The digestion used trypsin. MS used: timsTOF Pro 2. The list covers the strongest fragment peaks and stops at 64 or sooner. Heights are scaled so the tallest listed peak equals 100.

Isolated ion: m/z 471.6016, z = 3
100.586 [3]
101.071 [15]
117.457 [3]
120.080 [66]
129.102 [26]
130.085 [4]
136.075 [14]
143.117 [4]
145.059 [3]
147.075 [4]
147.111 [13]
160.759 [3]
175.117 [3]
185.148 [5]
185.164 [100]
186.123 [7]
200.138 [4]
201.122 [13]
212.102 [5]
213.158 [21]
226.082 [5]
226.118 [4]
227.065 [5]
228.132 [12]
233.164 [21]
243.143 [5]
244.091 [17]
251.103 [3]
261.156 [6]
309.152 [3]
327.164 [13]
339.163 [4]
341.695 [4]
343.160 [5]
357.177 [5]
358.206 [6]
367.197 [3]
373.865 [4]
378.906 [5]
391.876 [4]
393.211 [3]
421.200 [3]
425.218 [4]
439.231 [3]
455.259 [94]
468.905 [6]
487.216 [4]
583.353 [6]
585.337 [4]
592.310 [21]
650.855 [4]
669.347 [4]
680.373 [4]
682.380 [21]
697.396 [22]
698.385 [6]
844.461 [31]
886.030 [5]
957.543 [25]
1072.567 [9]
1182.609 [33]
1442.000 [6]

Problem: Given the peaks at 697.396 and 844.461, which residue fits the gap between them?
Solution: gap=147.065; residue=phenylalanine (F); residue mass=147.068

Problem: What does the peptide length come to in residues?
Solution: It has 12 residues.

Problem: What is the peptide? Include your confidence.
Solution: LVQDLFNKPPNK (99%)

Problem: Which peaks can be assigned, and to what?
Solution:
imm(Q): 101.071
imm(F): 120.080
y1-H2O: 129.102
y1-NH3: 130.085
y1: 147.111
a2: 185.164
int. PN: 212.102
b2: 213.158
y4++: 228.132
y2-H2O: 243.143
int. QD: 244.091
y2: 261.156
int. PPN: 309.152
int. VQD: 343.160
int. QDL: 357.177
y3: 358.206
y4: 455.259
y5: 583.353
y10-NH3++: 592.310
y6-NH3: 680.373
y6: 697.396
b6-H2O: 698.385
y7: 844.461
y8: 957.543
y9: 1072.567
y10-H2O: 1182.609

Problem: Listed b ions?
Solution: b2.